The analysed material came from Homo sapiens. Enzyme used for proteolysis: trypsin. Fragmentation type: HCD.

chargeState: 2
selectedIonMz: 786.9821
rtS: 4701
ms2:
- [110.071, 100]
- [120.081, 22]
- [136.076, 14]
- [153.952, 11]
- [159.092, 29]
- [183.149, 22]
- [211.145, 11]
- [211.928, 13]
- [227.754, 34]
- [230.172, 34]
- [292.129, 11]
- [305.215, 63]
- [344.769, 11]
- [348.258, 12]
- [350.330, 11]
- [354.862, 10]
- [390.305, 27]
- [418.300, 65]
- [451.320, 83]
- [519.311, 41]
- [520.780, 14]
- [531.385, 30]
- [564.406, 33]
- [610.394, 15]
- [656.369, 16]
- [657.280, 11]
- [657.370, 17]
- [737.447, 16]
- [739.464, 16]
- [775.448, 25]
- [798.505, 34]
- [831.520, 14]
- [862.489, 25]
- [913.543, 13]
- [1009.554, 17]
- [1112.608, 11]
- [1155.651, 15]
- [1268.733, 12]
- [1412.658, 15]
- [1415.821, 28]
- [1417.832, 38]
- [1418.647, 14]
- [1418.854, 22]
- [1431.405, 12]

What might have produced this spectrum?
(+304.21)-ILEDSFLK(+304.21)
Certainty: 0.99

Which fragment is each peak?
451.320 [y1]; 564.406 [y2]; 798.505 [y4]; 913.543 [y5]; 1155.651 [y7]; 418.300 [b1]; 531.385 [b2]; 775.448 [b4]; 862.489 [b5]; 1009.554 [b6]; 390.305 [a1]; 120.081 [immonium F]; 305.215 [whole tag]